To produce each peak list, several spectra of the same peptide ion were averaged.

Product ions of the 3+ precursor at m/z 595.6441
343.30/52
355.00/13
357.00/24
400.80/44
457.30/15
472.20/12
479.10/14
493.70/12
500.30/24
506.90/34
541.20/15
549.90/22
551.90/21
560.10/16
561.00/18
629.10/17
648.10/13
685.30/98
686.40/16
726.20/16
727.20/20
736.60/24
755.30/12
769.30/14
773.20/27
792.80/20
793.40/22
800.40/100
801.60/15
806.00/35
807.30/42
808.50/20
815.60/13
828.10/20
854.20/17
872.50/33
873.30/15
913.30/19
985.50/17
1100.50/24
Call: SLIWEGSVLDPNEGIR [99%]
Explained intensity: 63%; Cleavages seen: 9 of 15; Protein match: Probable citrate synthase, mitochondrial (cit1, Q10306); Organism: Schizosaccharomyces pombe; Order not fixed by the main ion series: S1-L2, G6-S7, P11-I15
Ion assignments: y6 = 685.30, y6(2+) = 343.30, y7 +D = 800.40, y7(2+) = 400.80, y8 +L = 913.30, y8(2+) = 457.30, y9(2+) +V = 506.90, y13(2+) = 736.60, y14(2+) +I = 793.40, b4 = 500.30, b5 +E = 629.10, b7 +GS = 773.20, b8 +V = 872.50, b9 +L = 985.50, b9(2+) = 493.70, b10 +D = 1100.50, b15(2+) = 806.00, b7-H2O = 755.30, a4 = 472.20, y7 13C = 801.60

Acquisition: The sample under study is from Schizosaccharomyces pombe. Dissociation method: CID. Fragment tolerance: 0.5 m/z.